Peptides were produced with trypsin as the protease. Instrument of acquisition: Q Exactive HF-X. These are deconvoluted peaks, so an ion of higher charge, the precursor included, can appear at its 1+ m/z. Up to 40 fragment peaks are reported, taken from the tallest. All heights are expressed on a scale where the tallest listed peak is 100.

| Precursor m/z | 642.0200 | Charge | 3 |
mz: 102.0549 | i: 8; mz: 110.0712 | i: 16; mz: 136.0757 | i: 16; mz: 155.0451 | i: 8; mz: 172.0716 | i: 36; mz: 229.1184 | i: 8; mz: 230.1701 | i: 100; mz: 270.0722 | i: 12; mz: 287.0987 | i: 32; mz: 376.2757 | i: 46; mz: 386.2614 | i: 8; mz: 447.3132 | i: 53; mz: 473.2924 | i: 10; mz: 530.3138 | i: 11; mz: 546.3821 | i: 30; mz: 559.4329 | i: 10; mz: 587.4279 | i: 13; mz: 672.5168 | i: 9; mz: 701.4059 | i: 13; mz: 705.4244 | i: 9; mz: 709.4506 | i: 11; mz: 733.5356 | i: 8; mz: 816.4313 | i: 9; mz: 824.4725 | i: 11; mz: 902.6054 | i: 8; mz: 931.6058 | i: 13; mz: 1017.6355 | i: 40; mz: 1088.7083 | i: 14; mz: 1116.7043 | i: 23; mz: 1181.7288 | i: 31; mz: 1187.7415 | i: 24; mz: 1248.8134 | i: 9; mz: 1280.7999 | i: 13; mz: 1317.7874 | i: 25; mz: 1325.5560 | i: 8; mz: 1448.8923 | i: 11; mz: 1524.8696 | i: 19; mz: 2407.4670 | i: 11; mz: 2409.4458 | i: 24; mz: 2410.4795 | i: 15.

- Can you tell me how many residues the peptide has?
  Peptide length = 13 residues.

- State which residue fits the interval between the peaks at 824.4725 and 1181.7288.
  That is a gap of 357.2563, so it matches lysine (K) with a TMT 6/10/11-plex tag (residue mass 357.2579).

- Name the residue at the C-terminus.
  Lysine, K.

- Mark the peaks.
  whole tag = 230.1701, y2 = 447.3132, y1 = 376.2757, b2 = 172.0716, b3 = 287.0987, y6 = 1181.7288, y3 = 546.3821, y9 = 1524.8696, imm Y = 136.0757, DEVK[TMT6plex] internal = 701.4059, y7 = 1280.7999, b3-NH3 = 270.0722, y4 = 709.4506, y5 = 824.4725, K[TMT6plex]D internal = 473.2924, y8^2 = 705.4244, DL internal = 229.1184, b2-NH3 = 155.0451, imm E = 102.0549

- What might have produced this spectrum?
  NGDLDEVK[TMT6plex]DYVAK[TMT6plex] [confident, 99%]